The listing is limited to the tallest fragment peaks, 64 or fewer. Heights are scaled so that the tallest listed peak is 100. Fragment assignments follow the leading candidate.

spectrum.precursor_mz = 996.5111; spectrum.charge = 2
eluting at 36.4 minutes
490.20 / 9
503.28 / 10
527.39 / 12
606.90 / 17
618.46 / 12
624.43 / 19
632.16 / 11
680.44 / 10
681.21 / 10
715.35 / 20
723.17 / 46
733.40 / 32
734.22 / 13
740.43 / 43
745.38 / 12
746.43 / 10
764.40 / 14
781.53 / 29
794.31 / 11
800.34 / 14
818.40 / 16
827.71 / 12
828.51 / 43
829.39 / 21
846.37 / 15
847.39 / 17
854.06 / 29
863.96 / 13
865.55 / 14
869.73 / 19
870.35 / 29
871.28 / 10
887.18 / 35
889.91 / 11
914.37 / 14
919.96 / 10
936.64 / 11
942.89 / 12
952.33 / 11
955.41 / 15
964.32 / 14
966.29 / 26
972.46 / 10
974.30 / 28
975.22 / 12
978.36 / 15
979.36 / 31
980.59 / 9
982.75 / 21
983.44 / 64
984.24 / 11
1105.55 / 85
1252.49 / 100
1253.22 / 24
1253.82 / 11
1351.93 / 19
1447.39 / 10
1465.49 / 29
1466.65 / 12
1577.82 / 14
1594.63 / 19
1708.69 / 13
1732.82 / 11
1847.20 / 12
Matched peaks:
mz,ion
490.20,y4
618.46,y5
781.53,y6
1105.55,y9
1252.49,y10
1465.49,y12
733.40,y12^2
1594.63,y13
889.91,y15^2
527.39,b5
740.43,b7
887.18,b8
1732.82,b15
764.40,y6-NH3
723.17,b7-NH3
870.35,b8-NH3
983.44,b9-NH3
871.28,b8-NH3 iso1
984.24,b9-NH3 iso1
1466.65,y12 iso1
Suggested sequence: VNALENVM[+15.9949]IPNYQETIK (99%)
Chemical formula: C87H142N22O29S
Calculated monoisotopic mass: 1991.0034 Da
Precursor error: +2.1 ppm
Share of listed intensity explained: 47%
Bond coverage: 9 of 16
Protein match: V-type ATP synthase subunit D (ntpD, A0A136WD44)
Protein positions: 167-183
Protein's organism: Anaerotignum neopropionicum
Order not fixed by the main ion series: V1-N2, A3-L4, N6-V7, I9-N11, E14-T15, I16-K17

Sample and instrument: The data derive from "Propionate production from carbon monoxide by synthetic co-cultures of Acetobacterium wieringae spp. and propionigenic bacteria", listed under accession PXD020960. The study's record names Acetobacterium wieringae and Anaerotignum neopropionicum DSM 3847. Conditions of this sample: strain: Acetobacterium wieringae strain JM + Anaerotignum neopropionicum DSM 3847; material: cell pellet; treatment: carbon monoxide with 20 mM acetate; medium: basal medium with 1 mM formate, 0.1 g/L yeast extract, 20 mM acetate, CO/N2/CO2 (50:30:20) headspace; time: day 15; extract: SDS lysate, in-gel trypsin digest; fraction: gel slice 3. Protein cleavage by trypsin. The fragmentation method was CID, and the measurements were made on LTQ Orbitrap. Fragments were measured at unit resolution, so match them within 0.5 m/z.